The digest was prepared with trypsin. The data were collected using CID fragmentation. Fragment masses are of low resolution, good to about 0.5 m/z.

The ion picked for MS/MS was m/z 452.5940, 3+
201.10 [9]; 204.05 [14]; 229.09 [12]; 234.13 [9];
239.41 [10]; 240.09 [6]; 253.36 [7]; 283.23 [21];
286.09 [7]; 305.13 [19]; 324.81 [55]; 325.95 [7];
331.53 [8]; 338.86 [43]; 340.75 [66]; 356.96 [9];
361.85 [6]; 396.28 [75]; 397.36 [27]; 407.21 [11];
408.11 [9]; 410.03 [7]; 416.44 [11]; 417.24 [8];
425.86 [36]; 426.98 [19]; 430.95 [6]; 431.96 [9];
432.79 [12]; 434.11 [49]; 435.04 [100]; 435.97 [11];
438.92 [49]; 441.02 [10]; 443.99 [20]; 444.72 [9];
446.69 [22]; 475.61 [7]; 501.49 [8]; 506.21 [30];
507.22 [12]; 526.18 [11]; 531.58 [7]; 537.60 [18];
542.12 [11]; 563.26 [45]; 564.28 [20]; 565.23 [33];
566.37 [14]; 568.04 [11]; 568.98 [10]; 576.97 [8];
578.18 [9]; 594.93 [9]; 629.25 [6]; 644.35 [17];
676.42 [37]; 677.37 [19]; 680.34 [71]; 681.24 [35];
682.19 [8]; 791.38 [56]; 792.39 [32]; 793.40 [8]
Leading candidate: [+57.0215]-VHLVGIDIFTGK
Confidence in the match: 75%
Other candidates: VH[+57.0215]LVGIDIFTGK [15%]
Precursor neutral mass: 1354.760 Da
Annotation for the first candidate:
ion	m/z
y2	204.05
y5++	283.23
y3	305.13
b6++	338.86
y6++	340.75
b7++	396.28
b3	407.21
y8++	425.86
prec-H2O+++	446.69
b4	506.21
b4 13C	507.22
b9++	526.18
b5	563.26
b5 13C	564.28
y5	565.23
y5 13C	566.37
b10++	576.97
b6	676.42
b6 13C	677.37
y6	680.34
y6 13C	681.24
b7	791.38
b7 13C	792.39